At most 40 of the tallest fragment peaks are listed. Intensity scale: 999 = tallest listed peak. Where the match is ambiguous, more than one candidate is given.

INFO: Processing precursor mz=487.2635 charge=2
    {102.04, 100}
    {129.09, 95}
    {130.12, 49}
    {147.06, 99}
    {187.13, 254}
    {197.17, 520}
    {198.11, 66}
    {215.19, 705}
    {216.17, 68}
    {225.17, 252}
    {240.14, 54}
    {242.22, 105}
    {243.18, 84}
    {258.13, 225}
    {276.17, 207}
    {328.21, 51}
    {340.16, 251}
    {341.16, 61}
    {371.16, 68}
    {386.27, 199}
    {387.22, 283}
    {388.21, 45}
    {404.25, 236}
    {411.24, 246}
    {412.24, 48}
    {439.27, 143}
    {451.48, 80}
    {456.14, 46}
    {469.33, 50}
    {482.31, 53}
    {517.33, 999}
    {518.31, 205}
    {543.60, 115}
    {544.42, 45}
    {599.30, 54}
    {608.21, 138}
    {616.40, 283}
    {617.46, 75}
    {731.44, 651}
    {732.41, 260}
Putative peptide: ELDVLQEK, near certain, 99%
Modifications: none
Molecular formula: C42H72N10O16
Theoretical neutral mass: 972.5128 Da
Matched intensity: 72%
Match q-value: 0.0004
Fragment annotation:
  147.06 y1
  276.17 y2
  404.25 y3
  517.33 y4
  616.40 y5
  731.44 y6
  243.18 b2
  129.09 y1-H2O
  258.13 y2-H2O
  386.27 y3-H2O
  387.22 y3-NH3
  599.30 y5-NH3
  225.17 b2-H2O
  340.16 b3-H2O
  439.27 b4-H2O
  102.04 a1
  215.19 a2
  388.21 y3-NH3 M+1
  518.31 y4 M+1
  617.46 y5 M+1
  732.41 y6 M+1

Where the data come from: Recorded for this sample: organism: Ruminiclostridium cellulolyticum + Desulfovibrio vulgaris + Methanospirillum hungatei + Methanosaeta concilii; strain: H10 + Hildenborough + JF-1 + GP6; material: cells (quad-culture cell pellet); medium: modified VM medium with 10 g/L cellulose. The enzyme used for digestion was trypsin. How were the spectra acquired? On LTQ Orbitrap Elite, using HCD. Fragment m/z values are accurate only to about 0.5.